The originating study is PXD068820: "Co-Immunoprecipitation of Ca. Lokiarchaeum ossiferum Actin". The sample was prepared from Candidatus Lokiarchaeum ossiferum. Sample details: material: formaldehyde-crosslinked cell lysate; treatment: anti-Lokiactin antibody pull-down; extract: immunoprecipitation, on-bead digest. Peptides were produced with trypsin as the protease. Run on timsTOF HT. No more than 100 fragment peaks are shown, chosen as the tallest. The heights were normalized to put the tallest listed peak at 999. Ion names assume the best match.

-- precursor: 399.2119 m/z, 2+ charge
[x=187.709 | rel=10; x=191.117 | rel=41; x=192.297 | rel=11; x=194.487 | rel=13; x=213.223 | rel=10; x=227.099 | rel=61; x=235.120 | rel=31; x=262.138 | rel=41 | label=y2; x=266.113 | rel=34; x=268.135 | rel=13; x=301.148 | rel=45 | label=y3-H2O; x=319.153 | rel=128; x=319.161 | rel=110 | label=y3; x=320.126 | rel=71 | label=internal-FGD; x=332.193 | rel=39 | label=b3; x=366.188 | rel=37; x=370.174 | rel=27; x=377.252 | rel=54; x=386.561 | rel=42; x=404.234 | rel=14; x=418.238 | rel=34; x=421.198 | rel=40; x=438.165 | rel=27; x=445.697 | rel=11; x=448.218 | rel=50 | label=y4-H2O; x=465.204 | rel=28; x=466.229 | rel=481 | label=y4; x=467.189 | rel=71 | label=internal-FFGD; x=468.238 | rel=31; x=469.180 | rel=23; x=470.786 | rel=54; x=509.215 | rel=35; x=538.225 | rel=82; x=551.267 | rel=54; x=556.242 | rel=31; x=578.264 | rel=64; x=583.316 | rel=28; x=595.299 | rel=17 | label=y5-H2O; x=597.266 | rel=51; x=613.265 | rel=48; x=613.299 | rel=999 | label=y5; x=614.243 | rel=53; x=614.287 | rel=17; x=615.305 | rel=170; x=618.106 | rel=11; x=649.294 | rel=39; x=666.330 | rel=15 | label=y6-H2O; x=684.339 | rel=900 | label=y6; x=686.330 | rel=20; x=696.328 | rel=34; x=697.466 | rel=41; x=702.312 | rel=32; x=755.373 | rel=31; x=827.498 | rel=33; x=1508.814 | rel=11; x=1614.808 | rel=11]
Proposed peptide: LAFFGDK
Est. probability: 0.99
Theoretical neutral mass: 796.4119 Da
Bonds covered: 5 of 6
Protein: Ubiquinone biosynthesis O-methyltransferase, mitochondrial (NEF87_001614, A0ABY6HS85)
Taxon: Candidatus Lokiarchaeum
Order taken from the database: D6-K7